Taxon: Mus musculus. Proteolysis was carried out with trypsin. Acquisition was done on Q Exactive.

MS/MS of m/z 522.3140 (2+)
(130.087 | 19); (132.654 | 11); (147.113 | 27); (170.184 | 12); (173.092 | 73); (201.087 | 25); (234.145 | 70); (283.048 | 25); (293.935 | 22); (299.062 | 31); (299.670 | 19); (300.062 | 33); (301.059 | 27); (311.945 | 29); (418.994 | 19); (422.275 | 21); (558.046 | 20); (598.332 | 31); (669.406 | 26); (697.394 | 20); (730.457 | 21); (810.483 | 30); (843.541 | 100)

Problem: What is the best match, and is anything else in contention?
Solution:
- AELQRVLSK 0.99

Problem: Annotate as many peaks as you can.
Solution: [(130.087, "y1-17"), (147.113, "y1"), (173.092, "a2"), (201.087, "b2"), (234.145, "y2"), (299.670, "b5^2"), (422.275, "y7^2"), (598.332, "b5"), (669.406, "a6"), (697.394, "b6"), (730.457, "y6"), (810.483, "b7"), (843.541, "y7")]